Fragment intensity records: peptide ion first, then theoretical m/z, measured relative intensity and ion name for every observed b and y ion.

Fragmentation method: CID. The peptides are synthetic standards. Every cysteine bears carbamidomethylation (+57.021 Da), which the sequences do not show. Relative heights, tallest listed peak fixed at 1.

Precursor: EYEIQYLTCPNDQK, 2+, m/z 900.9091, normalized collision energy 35
- (275.171 0.050) <y2>
- (390.198 0.050) <y3>
- (422.156 0.080) <b3>
- (488.232 0.010) <y8++>
- (504.241 0.010) <y4>
- (535.240 0.070) <b4>
- (601.294 1.000) <y5>
- (633.793 0.030) <y10++>
- (663.298 0.110) <b5>
- (690.335 0.040) <y11++>
- (754.856 0.050) <y12++>
- (761.325 0.830) <y6>
- (826.362 0.220) <b6>
- (836.388 0.010) <y13++>
- (862.372 0.770) <y7>
- (939.446 0.330) <b7>
- (975.456 0.400) <y8>
- (1040.494 0.380) <b8>
- (1138.520 0.480) <y9>
- (1200.524 0.360) <b9>
- (1266.578 0.220) <y10>
- (1379.662 0.090) <y11>
- (1411.620 0.050) <b11>
- (1508.705 0.030) <y12>
- (1526.647 0.090) <b12>
- (1654.705 0.030) <b13>

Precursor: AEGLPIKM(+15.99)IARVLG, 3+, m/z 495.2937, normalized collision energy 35
- (201.087 0.133) <b2>
- (258.108 0.092) <b3>
- (371.193 0.204) <b4>
- (388.228 0.031) <y7++>
- (428.733 0.061) <b8++>
- (444.293 0.051) <y4>
- (452.276 0.051) <y8++>
- (468.245 0.051) <b5>
- (485.276 0.051) <b9++>
- (508.818 0.020) <y9++>
- (515.330 0.122) <y5>
- (520.794 0.031) <b10++>
- (557.344 0.959) <y10++>
- (581.329 0.173) <b6>
- (598.845 0.010) <b11++>
- (613.886 0.031) <y11++>
- (628.414 0.051) <y6>
- (642.397 1.000) <y12++>
- (648.379 0.092) <b12++>
- (704.921 0.071) <b13++>
- (706.918 0.122) <y13++>
- (709.424 0.031) <b7>
- (775.449 0.010) <y7>
- (856.460 0.010) <b8>

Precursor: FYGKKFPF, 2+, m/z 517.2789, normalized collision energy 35
- (166.086 0.205) <y1>
- (263.139 0.349) <y2>
- (311.139 0.145) <b2>
- (312.679 0.024) <b5++>
- (333.702 0.060) <y5++>
- (362.213 0.181) <y6++>
- (368.160 0.096) <b3>
- (386.213 0.181) <b6++>
- (410.207 0.145) <y3>
- (434.739 0.952) <b7++>
- (443.745 0.868) <y7++>
- (496.255 0.145) <b4>
- (538.302 0.096) <y4>
- (624.350 0.108) <b5>
- (666.397 0.060) <y5>
- (723.419 1.000) <y6>
- (771.419 0.253) <b6>
- (868.472 0.265) <b7>
- (886.482 0.096) <y7>

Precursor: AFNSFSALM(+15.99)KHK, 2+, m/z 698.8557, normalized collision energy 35
- (284.172 0.364) <y2>
- (333.156 0.182) <b3>
- (412.267 0.182) <y3>
- (420.188 0.273) <b4>
- (489.266 0.091) <y8++>
- (532.781 0.182) <y9++>
- (559.302 0.455) <y4>
- (567.256 0.273) <b5>
- (589.803 0.909) <y10++>
- (625.803 0.455) <b11++>
- (654.288 0.455) <b6>
- (663.337 0.364) <y11++>
- (672.386 1.000) <y5>
- (725.325 0.091) <b7>
- (743.423 0.364) <y6>
- (830.455 0.909) <y7>
- (838.409 0.182) <b8>
- (977.524 0.545) <y8>
- (985.445 0.182) <b9>
- (1064.556 0.455) <y9>
- (1113.540 0.455) <b10>
- (1178.599 0.182) <y10>
- (1250.599 0.545) <b11>

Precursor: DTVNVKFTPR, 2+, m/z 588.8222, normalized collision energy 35
- (175.119 0.022) <y1>
- (217.082 0.077) <b2>
- (272.172 0.176) <y2>
- (316.150 0.055) <b3>
- (324.695 0.022) <y5++>
- (329.182 0.066) <b6++>
- (373.219 0.253) <y3>
- (374.229 0.077) <y6++>
- (430.193 0.231) <b4>
- (431.251 0.406) <y7++>
- (480.785 0.406) <y8++>
- (501.766 0.044) <b9++>
- (520.288 0.747) <y4>
- (529.262 0.330) <b5>
- (531.309 0.967) <y9++>
- (648.383 1.000) <y5>
- (657.357 0.022) <b6>
- (747.451 0.330) <y6>
- (804.425 0.154) <b7>
- (861.494 0.396) <y7>
- (905.473 0.088) <b8>
- (960.562 0.055) <y8>
- (1002.525 0.011) <b9>

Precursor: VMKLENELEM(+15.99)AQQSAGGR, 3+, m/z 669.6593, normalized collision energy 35
- (231.116 0.020) <b2>
- (232.140 0.060) <y2>
- (288.148 0.030) <y6++>
- (289.162 0.390) <y3>
- (301.173 0.010) <b5++>
- (352.178 0.070) <y7++>
- (358.194 0.040) <b6++>
- (359.211 0.100) <b3>
- (360.199 0.420) <y4>
- (387.696 0.050) <y8++>
- (422.715 0.050) <b7++>
- (447.231 0.970) <y5>
- (461.214 0.240) <y9++>
- (472.295 0.080) <b4>
- (479.257 0.030) <b8++>
- (525.735 0.180) <y10++>
- (543.779 0.170) <b9++>
- (575.290 0.960) <y6>
- (582.277 0.220) <y11++>
- (601.338 0.210) <b5>
- (617.296 0.320) <b10++>
- (646.799 0.090) <y12++>
- (652.815 0.580) <b11++>
- (703.348 0.560) <y7>
- (715.381 0.120) <b6>
- (716.844 1.000) <b12++>
- (768.341 0.030) <y14++>
- (774.385 0.280) <y8>
- (780.873 0.920) <b13++>
- (824.883 0.440) <y15++>
- (844.423 0.190) <b7>
- (859.908 0.440) <b15++>
- (888.931 0.270) <y16++>
- (916.930 0.080) <b17++>
- (921.421 0.200) <y9>
- (954.451 0.050) <y17++>
- (957.507 0.170) <b8>
- (1050.463 0.070) <y10>
- (1086.550 0.160) <b9>
- (1163.547 0.020) <y11>
- (1233.585 0.080) <b10>
- (1304.622 0.080) <b11>
- (1432.681 0.040) <b12>

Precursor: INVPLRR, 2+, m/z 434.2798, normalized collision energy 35
- (175.119 0.440) <y1>
- (228.134 1.000) <b2>
- (271.182 0.620) <y4++>
- (320.716 0.370) <y5++>
- (327.203 0.180) <b3>
- (331.220 0.030) <y2>
- (347.224 0.010) <b6++>
- (377.738 0.290) <y6++>
- (424.255 0.030) <b4>
- (444.304 0.030) <y3>
- (537.340 0.050) <b5>
- (541.357 0.740) <y4>
- (640.425 0.100) <y5>
- (693.441 0.370) <b6>
- (754.468 0.040) <y6>